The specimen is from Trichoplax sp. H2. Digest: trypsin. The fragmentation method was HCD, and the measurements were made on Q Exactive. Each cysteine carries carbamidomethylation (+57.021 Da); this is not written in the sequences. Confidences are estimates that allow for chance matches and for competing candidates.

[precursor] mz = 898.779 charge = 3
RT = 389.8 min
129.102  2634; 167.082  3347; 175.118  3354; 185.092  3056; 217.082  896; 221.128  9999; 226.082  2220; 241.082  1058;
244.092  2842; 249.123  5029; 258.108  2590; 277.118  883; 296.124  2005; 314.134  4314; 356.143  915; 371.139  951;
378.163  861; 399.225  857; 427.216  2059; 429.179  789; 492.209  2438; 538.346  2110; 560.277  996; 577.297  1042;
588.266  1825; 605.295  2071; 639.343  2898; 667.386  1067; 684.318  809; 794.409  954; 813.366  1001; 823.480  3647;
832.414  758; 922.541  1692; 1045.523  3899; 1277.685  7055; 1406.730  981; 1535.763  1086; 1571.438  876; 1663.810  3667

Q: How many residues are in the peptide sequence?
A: A total of 24 residues.

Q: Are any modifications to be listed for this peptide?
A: None.

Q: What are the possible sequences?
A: {"TFENLPSEIGAEEPEEVGVEHLLR": "99%"}

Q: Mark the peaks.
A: {"167.082": "PS-18 internal", "175.118": "y1", "185.092": "PS internal", "217.082": "SE internal", "221.128": "a2", "226.082": "EN-18 internal", "244.092": "EN internal", "249.123": "b2", "258.108": "GAE internal", "277.118": "FE internal", "296.124": "PSE-18 internal", "314.134": "PSE internal", "356.143": "EEP internal", "378.163": "b3", "427.216": "LPSE internal", "492.209": "b4", "538.346": "y4", "577.297": "a5", "588.266": "b5-17", "605.295": "b5", "639.343": "y11^2+", "667.386": "y5", "823.480": "y7", "832.414": "y15^2+", "922.541": "y8", "1045.523": "y19^2+", "1277.685": "y11", "1406.730": "y12", "1535.763": "y13", "1663.810": "y15"}

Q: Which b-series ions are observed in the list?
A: b2, b3, b4 and b5.

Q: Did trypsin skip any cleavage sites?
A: Zero.

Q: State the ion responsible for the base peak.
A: The m/z 221.128 peak is a2, meaning the first 2 residues (TF), charge 1+, minus CO.

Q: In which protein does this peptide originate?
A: MPN domain-containing protein (TRIADDRAFT_23419, B3RVP1, Trichoplax adhaerens), residues 149 to 172.